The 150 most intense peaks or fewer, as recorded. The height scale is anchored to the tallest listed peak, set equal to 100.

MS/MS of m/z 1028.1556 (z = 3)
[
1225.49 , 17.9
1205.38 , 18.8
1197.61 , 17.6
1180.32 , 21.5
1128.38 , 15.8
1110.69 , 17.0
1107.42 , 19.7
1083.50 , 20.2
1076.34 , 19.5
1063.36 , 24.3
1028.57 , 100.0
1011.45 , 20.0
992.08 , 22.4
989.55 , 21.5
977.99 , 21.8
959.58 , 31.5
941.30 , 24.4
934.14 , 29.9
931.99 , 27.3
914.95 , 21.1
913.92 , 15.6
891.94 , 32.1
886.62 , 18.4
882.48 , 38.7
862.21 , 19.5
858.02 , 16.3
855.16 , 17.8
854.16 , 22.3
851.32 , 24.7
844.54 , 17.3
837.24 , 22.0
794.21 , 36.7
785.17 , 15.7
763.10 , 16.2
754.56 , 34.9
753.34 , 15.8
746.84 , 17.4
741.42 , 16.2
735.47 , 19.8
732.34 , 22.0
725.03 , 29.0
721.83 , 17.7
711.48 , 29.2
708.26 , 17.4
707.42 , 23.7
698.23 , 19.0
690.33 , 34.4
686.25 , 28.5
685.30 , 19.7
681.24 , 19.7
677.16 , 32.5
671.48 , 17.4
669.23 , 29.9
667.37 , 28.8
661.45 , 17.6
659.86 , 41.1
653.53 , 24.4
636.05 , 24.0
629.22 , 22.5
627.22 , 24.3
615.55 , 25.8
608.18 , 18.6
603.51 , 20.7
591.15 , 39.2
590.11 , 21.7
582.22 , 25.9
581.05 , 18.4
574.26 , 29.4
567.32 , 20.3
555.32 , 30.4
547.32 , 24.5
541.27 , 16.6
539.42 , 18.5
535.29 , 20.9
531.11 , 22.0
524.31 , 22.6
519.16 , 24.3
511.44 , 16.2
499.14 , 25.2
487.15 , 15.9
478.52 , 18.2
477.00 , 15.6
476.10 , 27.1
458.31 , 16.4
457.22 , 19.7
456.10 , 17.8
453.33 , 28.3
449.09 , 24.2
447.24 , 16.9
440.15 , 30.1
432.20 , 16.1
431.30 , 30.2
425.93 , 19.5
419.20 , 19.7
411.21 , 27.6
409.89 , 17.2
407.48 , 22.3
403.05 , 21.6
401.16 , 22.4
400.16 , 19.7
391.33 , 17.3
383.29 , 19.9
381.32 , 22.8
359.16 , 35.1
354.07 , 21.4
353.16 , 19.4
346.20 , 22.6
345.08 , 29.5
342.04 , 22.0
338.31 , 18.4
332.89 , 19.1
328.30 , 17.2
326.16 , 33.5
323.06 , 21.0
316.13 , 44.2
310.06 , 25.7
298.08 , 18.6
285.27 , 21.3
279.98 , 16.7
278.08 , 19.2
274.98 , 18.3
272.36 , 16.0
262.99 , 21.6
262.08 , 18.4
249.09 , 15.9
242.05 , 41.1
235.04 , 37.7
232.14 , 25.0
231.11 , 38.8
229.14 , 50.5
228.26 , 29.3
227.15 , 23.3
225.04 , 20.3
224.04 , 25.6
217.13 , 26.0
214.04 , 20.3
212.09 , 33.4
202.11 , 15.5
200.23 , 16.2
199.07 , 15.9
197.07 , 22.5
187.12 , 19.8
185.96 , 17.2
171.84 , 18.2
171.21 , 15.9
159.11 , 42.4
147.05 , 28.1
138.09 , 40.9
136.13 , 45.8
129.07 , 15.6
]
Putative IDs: no reliable match
Measured neutral mass: 3081.445 Da

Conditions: Sample source (organism): Mus musculus. Mass spectrometer used: Orbitrap Fusion Lumos. Expect fragment mass errors of up to 0.5 m/z.